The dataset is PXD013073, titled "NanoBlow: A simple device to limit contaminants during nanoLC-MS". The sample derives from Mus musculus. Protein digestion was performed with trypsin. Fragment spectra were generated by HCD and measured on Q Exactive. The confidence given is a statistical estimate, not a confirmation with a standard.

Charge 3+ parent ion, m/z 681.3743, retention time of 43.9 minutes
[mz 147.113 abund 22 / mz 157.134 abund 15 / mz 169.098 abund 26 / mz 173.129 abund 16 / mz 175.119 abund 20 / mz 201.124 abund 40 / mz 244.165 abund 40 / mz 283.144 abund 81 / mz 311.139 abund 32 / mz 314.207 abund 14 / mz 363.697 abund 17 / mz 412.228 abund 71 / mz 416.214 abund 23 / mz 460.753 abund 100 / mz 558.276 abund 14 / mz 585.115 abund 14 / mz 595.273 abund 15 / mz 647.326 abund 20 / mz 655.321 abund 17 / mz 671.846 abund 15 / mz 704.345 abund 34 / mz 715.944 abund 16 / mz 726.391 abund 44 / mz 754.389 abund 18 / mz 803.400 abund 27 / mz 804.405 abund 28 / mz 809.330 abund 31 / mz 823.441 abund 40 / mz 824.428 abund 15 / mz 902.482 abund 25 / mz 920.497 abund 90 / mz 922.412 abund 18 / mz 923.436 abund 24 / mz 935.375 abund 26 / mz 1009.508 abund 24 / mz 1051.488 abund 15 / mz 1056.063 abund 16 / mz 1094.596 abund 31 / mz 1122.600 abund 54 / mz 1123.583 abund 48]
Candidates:
* ARPAGSDVSPALPPPAASQPR - 0.90
Intensity explained: 47%
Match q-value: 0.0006
Source protein: Serine/threonine-protein kinase 32C (Stk32c, Q8QZV4)
Organism: Mus musculus
Measured neutral mass: 2041.101 Da
Labelled peaks: 175.119 y1, 726.391 y7, 363.697 y7²⁺, 823.441 y8, 412.228 y8²⁺, 920.497 y9, 460.753 y9²⁺, 655.321 b7, 754.389 b8, 1009.508 b11, 1122.600 b12, 902.482 y9-H2O, 1094.596 a12, 169.098 internal PA